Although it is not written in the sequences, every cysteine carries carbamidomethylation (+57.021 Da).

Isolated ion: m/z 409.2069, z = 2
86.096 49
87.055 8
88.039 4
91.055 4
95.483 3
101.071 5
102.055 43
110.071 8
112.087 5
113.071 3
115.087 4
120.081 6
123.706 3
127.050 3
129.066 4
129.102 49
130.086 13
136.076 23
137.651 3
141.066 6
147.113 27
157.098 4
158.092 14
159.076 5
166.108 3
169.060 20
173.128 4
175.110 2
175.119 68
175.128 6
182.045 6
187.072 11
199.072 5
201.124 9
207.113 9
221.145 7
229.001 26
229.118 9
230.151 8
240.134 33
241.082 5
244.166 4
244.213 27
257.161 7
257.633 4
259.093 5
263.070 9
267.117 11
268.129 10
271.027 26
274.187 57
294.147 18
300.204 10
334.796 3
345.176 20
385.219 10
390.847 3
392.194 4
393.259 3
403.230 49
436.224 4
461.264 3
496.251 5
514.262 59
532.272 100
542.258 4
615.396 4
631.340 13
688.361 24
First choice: EGVEEVR [99%]
PTMs: none | Bond coverage: 6 of 6 | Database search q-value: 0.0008 | Taxon: Entamoeba histolytica
Marked peaks: y4 at 532.272, y1 at 175.119, y4-H2O at 514.262, y2 at 274.187, int(GV-CO) at 129.102, y3 at 403.230, a1 at 102.055, y6 at 688.361, b2-H2O at 169.060, y1-NH3 at 158.092, y5 at 631.340, b2 at 187.072, b3-H2O at 268.129, y3-H2O at 385.219, int(VE) at 229.118, int(VE-CO) at 201.124, y2-NH3 at 257.161, a2 at 159.076, int(EE) at 259.093, immonium R-NH3 at 112.087, int(EE-H2O) at 241.082, int(GV) at 157.098, y4-H2O^2 at 257.633

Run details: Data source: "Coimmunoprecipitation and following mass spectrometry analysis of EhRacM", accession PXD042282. The biological material was derived from Entamoeba histolytica HM-1:IMSS. Sample details: strain: HM-1:IMSS; material: trophozoites; genotype: empty vector (pEhEx-HA mock); treatment: DSP crosslinking; medium: BIS medium; extract: anti-HA co-immunoprecipitation eluate. Proteins were digested with trypsin. MS/MS acquired on Orbitrap Fusion Lumos.